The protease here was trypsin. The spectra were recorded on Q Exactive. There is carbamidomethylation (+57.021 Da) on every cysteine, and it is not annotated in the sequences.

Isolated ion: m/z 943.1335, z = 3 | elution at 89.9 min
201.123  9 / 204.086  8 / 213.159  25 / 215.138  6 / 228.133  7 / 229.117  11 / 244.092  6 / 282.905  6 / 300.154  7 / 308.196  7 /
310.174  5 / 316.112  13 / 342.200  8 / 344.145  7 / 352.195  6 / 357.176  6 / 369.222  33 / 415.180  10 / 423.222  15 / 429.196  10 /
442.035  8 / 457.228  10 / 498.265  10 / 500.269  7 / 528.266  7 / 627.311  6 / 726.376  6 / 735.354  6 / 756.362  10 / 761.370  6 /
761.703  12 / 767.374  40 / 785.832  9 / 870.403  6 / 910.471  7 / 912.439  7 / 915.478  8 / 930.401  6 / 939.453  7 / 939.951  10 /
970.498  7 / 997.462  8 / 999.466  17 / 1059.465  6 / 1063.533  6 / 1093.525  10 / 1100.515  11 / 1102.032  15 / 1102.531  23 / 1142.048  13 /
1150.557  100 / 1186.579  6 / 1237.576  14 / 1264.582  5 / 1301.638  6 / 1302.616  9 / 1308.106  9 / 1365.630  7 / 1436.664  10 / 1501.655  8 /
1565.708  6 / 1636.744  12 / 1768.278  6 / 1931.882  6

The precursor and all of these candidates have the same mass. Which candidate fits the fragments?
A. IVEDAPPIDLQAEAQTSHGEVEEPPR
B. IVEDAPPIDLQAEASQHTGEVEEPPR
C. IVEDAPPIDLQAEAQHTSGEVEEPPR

C, peptide IVEDAPPIDLQAEAQHTSGEVEEPPR.

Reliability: confident
Assignments:
mz,ion
1150.557,y21++
369.222,y3
213.159,b2
1102.531,y20++ isotope
999.466,y9
1102.032,y20++
423.222,PPID internal
1237.576,y11
1142.048,y21-NH3++
316.112,EDA internal
1636.744,y15
229.117,VE internal
1100.515,y10
1436.664,y13
1093.525,y20-NH3++
415.180,VEDA internal
457.228,b4
939.951,y17++ isotope
498.265,y4
1308.106,y24++
201.123,VE-CO internal
342.200,b3
528.266,b5
1365.630,y12
344.145,VED internal
500.269,a5
912.439,y8
308.196,PPI internal
939.453,y17++
357.176,DLQ internal
1565.708,y14
627.311,y5
352.195,y3-NH3
726.376,y6